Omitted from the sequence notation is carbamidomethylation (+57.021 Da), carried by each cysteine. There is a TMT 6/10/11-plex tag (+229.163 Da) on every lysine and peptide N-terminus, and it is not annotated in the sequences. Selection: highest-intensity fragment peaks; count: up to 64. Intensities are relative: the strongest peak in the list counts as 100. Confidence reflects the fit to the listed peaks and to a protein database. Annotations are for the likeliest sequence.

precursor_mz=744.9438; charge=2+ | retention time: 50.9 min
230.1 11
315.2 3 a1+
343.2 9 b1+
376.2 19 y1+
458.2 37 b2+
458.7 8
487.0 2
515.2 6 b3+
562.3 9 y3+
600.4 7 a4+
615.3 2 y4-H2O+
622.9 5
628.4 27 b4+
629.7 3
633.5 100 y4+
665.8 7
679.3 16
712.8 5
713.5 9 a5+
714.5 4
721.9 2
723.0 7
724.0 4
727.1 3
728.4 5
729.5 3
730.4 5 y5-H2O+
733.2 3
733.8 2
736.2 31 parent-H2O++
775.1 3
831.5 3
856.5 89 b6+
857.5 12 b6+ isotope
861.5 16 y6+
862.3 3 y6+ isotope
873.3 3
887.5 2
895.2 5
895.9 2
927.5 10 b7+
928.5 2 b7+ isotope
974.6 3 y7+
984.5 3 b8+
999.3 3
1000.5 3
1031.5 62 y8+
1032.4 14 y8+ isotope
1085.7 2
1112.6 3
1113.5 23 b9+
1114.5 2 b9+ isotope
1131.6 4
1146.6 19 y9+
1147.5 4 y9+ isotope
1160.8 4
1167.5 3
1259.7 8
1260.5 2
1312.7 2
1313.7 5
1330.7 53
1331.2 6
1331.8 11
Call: IDGLLDAGEK (confident)
Monoisotopic mass: 1487.8601 Da
Precursor error: +8.7 ppm
Protein: Fructose-bisphosphate aldolase class 2 (fbaA, P0AB72)
Protein's organism: Escherichia coli
Termini: one end was not made by the enzyme
Residues the ladder does not order: L5-D6

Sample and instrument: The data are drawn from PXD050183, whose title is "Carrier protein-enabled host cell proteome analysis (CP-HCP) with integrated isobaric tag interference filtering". In terms of species, the sample is from Escherichia coli. Conditions of this sample: strain: DH5-alpha; material: cell lysate digest; medium: LB broth. Proteolysis was carried out with trypsin. Spectra from Orbitrap Fusion, fragmentation method CID. Fragments were measured at unit resolution, so match them within 0.5 m/z.